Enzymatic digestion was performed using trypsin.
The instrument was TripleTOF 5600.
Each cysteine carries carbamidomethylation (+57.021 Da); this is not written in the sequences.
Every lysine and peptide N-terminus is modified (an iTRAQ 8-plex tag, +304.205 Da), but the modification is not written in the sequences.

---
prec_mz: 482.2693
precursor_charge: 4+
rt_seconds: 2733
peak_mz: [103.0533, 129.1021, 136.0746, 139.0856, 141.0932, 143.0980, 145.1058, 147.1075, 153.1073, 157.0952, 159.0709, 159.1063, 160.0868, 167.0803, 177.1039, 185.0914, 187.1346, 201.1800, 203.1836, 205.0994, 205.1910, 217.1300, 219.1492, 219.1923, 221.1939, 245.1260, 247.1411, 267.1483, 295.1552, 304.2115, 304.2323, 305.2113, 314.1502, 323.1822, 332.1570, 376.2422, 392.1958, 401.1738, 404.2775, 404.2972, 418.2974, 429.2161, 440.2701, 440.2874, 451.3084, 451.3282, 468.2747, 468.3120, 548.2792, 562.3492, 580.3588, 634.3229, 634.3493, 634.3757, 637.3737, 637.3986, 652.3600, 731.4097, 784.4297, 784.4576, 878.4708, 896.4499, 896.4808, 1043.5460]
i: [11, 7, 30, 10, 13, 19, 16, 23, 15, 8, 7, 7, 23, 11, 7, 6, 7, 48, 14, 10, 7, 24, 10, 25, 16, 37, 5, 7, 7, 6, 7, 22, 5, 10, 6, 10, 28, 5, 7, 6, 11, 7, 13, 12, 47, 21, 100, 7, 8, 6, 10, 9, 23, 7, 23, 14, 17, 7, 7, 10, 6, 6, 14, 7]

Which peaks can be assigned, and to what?
y2+ +EK (580.36), y3+ +G (637.37), b1+ +Y (468.27), b3+ +PS (652.36), b5+ +PF (896.48), b6+ +F (1043.55), y2-H2O+ (562.35), b3-H2O+ (634.35), b5-H2O+ (878.47), SPF-H2O internal (314.15), SPF internal (332.16), PFF internal (392.20), immonium Y (136.07), intact tag (305.21)

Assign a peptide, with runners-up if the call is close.
YPSPFFVFGEK
Est. probability: 99%
Alternative assignments: none close